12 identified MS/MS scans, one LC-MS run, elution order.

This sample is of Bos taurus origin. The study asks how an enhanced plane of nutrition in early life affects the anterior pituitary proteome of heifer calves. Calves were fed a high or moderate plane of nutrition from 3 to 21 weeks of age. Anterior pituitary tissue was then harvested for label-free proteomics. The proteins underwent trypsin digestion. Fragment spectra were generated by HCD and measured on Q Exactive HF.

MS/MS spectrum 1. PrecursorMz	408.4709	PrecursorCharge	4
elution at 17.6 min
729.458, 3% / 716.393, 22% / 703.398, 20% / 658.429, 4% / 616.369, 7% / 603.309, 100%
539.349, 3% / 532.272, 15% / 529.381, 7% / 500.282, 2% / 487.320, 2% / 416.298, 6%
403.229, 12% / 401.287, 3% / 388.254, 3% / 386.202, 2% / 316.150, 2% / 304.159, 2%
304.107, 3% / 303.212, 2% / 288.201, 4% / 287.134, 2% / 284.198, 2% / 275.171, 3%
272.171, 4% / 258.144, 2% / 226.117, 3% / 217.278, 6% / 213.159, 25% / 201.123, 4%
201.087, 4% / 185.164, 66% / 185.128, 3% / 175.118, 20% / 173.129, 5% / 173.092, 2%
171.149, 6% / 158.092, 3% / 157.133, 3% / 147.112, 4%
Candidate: VVDKDSEEAEIIRK 90%
Molecular formula: C69H119N19O26
Calculated mass: 1629.8574 Da
Residues the ladder does not order: V1-E8
Identified fragments: 147.11 y(1)+, 303.21 y(2)+, 416.30 y(3)+, 529.38 y(4)+, 658.43 y(5)+, 729.46 y(6)+, 171.15 a(2)+

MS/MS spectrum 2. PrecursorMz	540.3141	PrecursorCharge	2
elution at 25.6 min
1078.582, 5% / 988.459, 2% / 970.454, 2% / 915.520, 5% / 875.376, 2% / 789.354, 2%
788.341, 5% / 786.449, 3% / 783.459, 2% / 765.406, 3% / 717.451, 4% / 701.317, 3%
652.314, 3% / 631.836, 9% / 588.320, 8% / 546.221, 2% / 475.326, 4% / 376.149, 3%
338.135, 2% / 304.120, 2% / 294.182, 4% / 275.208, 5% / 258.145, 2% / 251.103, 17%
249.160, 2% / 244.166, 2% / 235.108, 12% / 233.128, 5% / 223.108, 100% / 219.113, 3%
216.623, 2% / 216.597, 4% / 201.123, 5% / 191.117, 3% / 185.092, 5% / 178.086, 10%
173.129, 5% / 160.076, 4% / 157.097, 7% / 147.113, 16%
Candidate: TNNLSKKFK 90%
Molecular formula: C48H82N14O14
Calculated mass: 1078.6135 Da
Residues the ladder does not order: T1-K7
Identified fragments: 147.11 y(1)+, 294.18 y(2)+, 786.45 b(7)+, 915.52 b(8)-H2O+

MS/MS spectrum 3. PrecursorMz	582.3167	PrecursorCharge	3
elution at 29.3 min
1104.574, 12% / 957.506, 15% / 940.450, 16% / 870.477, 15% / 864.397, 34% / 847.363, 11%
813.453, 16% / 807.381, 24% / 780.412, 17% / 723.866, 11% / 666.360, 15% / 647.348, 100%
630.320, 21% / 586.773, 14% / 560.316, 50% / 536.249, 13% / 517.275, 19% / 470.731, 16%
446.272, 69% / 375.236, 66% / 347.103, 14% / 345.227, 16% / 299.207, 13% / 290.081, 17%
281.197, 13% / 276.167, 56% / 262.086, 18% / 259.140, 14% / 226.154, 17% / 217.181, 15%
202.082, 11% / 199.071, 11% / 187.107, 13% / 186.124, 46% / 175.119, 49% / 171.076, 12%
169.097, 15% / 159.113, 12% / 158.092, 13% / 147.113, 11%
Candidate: GKLDVQFSGPAKGDAVR 99%
Molecular formula: C76H125N23O24
Calculated mass: 1743.9268 Da
Residues the ladder does not order: G1-K2, V5-Q6, P10-K12, G13-D14, A15-V16
Identified fragments: 175.12 y(1)+, 345.23 y(3)+, 517.28 y(5)+, 259.14 y(5)++, 813.45 y(8)+, 870.48 y(9)+, 957.51 y(10)+, 1104.57 y(11)+, 666.36 y(13)++, 723.87 y(14)++, 780.41 y(15)++, 186.12 b(2)+, 299.21 b(3)+, 158.09 y(1)-NH3+, 169.10 b(2)-NH3+, 281.20 b(3)-H2O+
Likely co-fragmented peptide: PKHEFSVDMTC[Carbamidomethyl]EGC[Carbamidomethyl]SNAVTR (4+), giving 226.15 b(2)+, 276.17 y(2)+, 375.24 y(3)+, 446.27 y(4)+, 560.32 y(5)+, 647.35 y(6)+, 807.38 y(7)+, 864.40 y(8)+, 940.45 b(8)+

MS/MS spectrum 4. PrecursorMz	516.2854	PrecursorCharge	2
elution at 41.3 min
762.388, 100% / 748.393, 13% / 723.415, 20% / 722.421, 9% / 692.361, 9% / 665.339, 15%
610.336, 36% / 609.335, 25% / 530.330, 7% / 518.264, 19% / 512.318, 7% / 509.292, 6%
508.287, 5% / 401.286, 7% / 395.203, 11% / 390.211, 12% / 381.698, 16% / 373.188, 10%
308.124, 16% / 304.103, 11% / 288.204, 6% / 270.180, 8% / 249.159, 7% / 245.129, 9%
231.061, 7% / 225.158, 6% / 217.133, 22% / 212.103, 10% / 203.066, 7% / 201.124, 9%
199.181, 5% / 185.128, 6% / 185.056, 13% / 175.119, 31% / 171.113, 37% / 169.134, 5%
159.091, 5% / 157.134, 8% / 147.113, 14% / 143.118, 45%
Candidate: GIVPFQAGSR 99%
Molecular formula: C46H74N14O13
Calculated mass: 1030.5560 Da
Residues the ladder does not order: G1-I2, A7-S9
Identified fragments: 175.12 y(1)+, 390.21 y(4)+, 518.26 y(5)+, 665.34 y(6)+, 762.39 y(7)+, 381.70 y(7)++, 171.11 b(2)+, 270.18 b(3)+, 143.12 a(2)+, 217.13 internal-PF-CO, 245.13 internal-PF, 373.19 internal-PFQ
Likely co-fragmented peptide: SGYITIGYR (2+), giving 308.12 b(3)+, 395.20 y(3)+, 508.29 y(4)+, 609.34 y(5)+, 692.36 b(7)+, 722.42 y(6)+

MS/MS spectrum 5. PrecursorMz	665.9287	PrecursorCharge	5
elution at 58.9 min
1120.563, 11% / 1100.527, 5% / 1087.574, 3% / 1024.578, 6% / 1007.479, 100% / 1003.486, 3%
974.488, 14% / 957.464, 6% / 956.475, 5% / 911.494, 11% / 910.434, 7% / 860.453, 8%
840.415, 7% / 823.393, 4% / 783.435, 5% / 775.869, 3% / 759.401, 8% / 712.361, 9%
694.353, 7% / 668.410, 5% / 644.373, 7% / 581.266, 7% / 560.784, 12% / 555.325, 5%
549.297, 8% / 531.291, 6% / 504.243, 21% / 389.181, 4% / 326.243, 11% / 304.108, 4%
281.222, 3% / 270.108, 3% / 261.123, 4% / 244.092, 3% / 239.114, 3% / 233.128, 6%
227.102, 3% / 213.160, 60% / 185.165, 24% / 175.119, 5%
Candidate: THHGFLTDATKNPEIIGETYPYQYSSSIR 90%
Molecular formula: C149H221N39O48
Calculated mass: 3324.6051 Da
Residues the ladder does not order: T1-H2, H3-I16, G17-Y20, S25-I28
Identified fragments: 175.12 y(1)+, 549.30 y(5)+, 712.36 y(6)+, 840.42 y(7)+, 1003.49 y(8)+, 1100.53 y(9)+, 775.87 y(13)++, 239.11 b(2)+, 531.29 y(5)-H2O+, 694.35 y(6)-H2O+, 823.39 y(7)-NH3+

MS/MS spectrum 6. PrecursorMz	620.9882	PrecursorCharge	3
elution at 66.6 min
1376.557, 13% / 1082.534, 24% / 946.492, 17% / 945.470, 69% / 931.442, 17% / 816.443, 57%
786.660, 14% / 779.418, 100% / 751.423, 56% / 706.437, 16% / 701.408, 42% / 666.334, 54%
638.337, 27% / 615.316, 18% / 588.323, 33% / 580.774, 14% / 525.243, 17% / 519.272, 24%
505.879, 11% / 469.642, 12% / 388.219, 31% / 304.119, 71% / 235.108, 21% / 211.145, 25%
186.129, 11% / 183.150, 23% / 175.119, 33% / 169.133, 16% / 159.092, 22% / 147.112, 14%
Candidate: RFNTFIHEDLWNIR 99%
Molecular formula: C86H125N25O22
Calculated mass: 1859.9431 Da
Residues the ladder does not order: R1-T4, W11-I13
Identified fragments: 175.12 y(1)+, 588.32 y(4)+, 701.41 y(5)+, 816.44 y(6)+, 945.47 y(7)+, 1082.53 y(8)+, 519.27 b(4)+, 666.33 b(5)+, 779.42 b(6)+, 580.77 b(9)++, 638.34 a(5)+, 751.42 a(6)+, 615.32 precursor-NH3+++, 159.09 immonium W

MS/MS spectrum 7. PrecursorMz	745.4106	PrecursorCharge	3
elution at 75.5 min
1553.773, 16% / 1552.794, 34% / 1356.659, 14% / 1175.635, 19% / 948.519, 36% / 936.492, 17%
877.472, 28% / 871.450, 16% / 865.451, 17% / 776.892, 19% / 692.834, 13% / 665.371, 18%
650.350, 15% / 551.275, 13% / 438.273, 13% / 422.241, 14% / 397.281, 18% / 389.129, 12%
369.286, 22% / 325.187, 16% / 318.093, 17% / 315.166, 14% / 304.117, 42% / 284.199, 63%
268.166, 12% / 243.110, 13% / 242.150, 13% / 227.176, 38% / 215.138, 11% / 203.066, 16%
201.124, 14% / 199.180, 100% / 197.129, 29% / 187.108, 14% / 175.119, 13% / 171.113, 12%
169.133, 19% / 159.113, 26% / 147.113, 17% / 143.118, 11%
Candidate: LIGLLTAPVYEQAAEGGPGLHK 90%
Molecular formula: C102H164N26O30
Calculated mass: 2233.2107 Da
Residues the ladder does not order: L5-A7, P8-V9, Y10-Q12, A14-E15, G16-H21
Identified fragments: 147.11 y(1)+, 665.37 y(7)+, 865.45 y(9)+, 936.49 y(10)+, 1356.66 y(13)+, 1552.79 y(15)+, 776.89 y(15)++, 227.18 b(2)+, 284.20 b(3)+, 397.28 b(4)+, 199.18 a(2)+, 369.29 a(4)+, 143.12 internal-IG-CO, 169.13 internal-PV-CO, 171.11 internal-IG, 197.13 internal-PV, 215.14 internal-LT, 268.17 internal-APV, 325.19 internal-GPGL

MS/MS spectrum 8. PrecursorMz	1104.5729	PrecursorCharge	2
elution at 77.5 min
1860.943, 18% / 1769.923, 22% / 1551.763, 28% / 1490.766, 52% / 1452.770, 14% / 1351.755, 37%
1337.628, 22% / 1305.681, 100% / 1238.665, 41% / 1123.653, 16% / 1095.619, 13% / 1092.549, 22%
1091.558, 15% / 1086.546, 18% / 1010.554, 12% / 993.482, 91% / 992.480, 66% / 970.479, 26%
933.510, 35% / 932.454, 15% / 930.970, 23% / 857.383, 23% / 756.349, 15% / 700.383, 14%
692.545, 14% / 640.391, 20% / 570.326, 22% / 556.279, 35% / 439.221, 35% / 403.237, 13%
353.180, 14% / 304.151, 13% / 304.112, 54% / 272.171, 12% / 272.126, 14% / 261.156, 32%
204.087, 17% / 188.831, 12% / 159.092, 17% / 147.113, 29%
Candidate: RIQEIIEQLDITTSEYEK 90%
Molecular formula: C96H158N24O35
Calculated mass: 2207.1321 Da
Residues the ladder does not order: R1-Q8, T13-E15, Y16-E17
Identified fragments: 147.11 y(1)+, 439.22 y(3)+, 756.35 y(6)+, 857.38 y(7)+, 970.48 y(8)+, 1010.55 b(8)+, 1123.65 b(9)+, 1238.67 b(10)+, 1351.76 b(11)+, 1769.92 b(15)+, 1551.76 y(13)-NH3+

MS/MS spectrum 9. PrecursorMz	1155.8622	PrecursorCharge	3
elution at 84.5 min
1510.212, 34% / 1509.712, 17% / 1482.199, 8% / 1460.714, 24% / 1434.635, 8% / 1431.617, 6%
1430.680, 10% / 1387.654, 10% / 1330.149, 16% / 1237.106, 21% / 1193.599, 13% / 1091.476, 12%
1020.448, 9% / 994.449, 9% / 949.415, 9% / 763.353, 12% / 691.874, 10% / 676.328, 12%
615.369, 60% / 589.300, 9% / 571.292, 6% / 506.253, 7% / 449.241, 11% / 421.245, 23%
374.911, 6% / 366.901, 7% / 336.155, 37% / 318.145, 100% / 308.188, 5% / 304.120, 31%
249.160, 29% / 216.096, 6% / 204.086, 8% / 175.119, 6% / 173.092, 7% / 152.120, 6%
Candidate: SQLEAVFLRDWDSPYSHDLDAAADSVGNAC[Carbamidomethyl]R 90%
Molecular formula: C148H221N43O52S
Calculated mass: 3464.5691 Da
Residues the ladder does not order: S1-Q2, L3-D12, S13-H17, D18-D20, A23-D24, V26-C30
Identified fragments: 175.12 y(1)+, 676.33 y(6)+, 763.35 y(7)+, 949.42 y(9)+, 1020.45 y(10)+, 1091.48 y(11)+, 1434.64 y(14)+, 216.10 b(2)+, 1460.71 b(12)+, 994.45 y(19)-H2O++

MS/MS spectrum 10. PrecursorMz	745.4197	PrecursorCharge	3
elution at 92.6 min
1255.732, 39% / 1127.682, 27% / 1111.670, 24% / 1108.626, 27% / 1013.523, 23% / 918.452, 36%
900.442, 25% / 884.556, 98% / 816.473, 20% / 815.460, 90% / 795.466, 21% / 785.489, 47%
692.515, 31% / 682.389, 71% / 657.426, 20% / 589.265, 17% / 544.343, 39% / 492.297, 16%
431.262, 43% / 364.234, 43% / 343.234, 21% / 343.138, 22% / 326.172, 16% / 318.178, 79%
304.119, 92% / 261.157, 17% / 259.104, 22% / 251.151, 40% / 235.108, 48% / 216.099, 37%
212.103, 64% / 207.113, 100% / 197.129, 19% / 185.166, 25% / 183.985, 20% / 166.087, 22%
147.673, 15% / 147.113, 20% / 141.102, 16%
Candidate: TNILNSEQIIVDVLPNQPVK 90%
Molecular formula: C99H168N26O32
Calculated mass: 2233.2318 Da
Residues the ladder does not order: T1-N2, I3-Q8, V11-V13, P15-Q17, P18-V19
Identified fragments: 147.11 y(1)+, 343.23 y(3)+, 682.39 y(6)+, 795.47 y(7)+, 1108.63 y(10)+, 216.10 b(2)+, 900.44 b(8)+, 1013.52 b(9)+

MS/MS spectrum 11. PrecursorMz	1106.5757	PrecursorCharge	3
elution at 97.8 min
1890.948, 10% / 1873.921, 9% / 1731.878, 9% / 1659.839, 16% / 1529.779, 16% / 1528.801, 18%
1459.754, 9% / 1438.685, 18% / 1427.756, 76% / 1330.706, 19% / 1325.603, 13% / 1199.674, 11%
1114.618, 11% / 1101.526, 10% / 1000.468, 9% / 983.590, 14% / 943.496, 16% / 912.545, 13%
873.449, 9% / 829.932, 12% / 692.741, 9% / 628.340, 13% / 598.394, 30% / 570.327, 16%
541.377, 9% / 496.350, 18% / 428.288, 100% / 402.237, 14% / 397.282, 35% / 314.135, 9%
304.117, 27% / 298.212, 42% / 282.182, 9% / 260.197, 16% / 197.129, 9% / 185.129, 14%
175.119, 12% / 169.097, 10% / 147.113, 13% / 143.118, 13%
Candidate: AILVVFANKQDMEQAMTPSEMANSLGLPALK 90%
Molecular formula: C145H241N37O45S3
Calculated mass: 3316.6869 Da
Residues the ladder does not order: A1-I2, F6-D11, Q14-A15, P18-E20, N23-L25, P28-A29
Identified fragments: 147.11 y(1)+, 260.20 y(2)+, 428.29 y(4)+, 541.38 y(5)+, 598.39 y(6)+, 912.55 y(9)+, 983.59 y(10)+, 1114.62 y(11)+, 1427.76 y(14)+, 1528.80 y(15)+, 1659.84 y(16)+, 185.13 b(2)+, 298.21 b(3)+, 397.28 b(4)+, 496.35 b(5)+, 1199.67 b(11)+, 1330.71 b(12)+, 1459.75 b(13)+, 829.93 b(15)++, 1890.95 b(17)+, 1873.92 b(17)-NH3+, 169.10 internal-PA, 282.18 internal-LPA, 314.14 internal-PSE

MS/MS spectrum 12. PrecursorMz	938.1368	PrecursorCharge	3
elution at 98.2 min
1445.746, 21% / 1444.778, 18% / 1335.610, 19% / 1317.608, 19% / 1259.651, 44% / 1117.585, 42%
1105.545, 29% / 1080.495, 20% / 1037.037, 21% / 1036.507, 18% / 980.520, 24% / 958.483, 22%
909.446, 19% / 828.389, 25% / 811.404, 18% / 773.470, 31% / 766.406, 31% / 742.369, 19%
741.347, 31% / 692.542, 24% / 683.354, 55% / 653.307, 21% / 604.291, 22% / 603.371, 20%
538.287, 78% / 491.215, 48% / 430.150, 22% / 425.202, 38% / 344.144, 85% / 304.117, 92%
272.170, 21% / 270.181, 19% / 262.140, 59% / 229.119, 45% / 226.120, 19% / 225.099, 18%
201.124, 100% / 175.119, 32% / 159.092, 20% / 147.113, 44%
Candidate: DLDFLHSVFQDQHLHTLLDLYDK 99%
Molecular formula: C129H190N32O39
Calculated mass: 2811.3868 Da
Residues the ladder does not order: D1-L2, V8-D11, Q12-L14, T16-L17
Identified fragments: 147.11 y(1)+, 262.14 y(2)+, 425.20 y(3)+, 538.29 y(4)+, 653.31 y(5)+, 766.41 y(6)+, 980.52 y(8)+, 1117.59 y(9)+, 1036.51 y(17)++, 229.12 b(2)+, 344.14 b(3)+, 491.22 b(4)+, 604.29 b(5)+, 741.35 b(6)+, 828.39 b(7)+, 1317.61 b(11)+, 909.45 b(8)-H2O+, 201.12 a(2)+, 225.10 internal-HS